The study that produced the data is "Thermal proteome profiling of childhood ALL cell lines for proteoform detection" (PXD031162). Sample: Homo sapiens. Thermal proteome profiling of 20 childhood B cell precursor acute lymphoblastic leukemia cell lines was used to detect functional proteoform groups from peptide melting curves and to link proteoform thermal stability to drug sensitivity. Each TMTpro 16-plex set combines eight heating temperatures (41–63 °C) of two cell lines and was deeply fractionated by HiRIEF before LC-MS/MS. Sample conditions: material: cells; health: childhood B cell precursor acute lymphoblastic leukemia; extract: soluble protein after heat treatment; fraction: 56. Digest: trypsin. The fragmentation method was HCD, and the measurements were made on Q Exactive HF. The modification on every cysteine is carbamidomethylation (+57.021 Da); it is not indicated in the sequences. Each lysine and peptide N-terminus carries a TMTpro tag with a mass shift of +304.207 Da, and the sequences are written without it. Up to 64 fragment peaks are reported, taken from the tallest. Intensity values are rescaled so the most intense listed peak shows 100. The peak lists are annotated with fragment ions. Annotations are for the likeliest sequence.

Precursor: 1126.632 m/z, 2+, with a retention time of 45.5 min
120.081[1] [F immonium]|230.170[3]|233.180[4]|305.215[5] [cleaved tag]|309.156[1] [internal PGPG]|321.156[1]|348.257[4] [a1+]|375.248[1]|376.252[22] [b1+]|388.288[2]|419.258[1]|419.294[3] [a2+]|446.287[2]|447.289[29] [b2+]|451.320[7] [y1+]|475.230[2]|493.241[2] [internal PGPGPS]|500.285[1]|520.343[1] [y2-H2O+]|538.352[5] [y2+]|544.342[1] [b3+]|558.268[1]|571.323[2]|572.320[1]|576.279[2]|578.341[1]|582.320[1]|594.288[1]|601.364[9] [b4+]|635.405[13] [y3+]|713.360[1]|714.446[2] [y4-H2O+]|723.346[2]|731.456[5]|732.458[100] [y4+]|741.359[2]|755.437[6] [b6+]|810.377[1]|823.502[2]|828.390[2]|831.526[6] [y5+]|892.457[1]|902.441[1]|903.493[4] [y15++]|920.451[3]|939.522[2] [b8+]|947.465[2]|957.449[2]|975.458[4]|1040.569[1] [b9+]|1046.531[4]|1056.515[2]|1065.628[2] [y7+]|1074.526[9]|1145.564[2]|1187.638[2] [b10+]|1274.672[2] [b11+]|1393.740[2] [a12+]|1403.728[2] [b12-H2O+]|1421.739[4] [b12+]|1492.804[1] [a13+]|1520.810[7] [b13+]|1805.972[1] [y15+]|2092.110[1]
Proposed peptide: AAPGPGPSTFSFVPPSK (99%)
Elemental formula: C93[13C]14H164N20[15N]4O28
Calculated mass: 2251.2498 Da
Share of listed intensity explained: 77%
Bonds covered: 14 of 16
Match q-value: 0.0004
Protein match: Nuclear pore complex protein Nup214 (NUP214, P35658)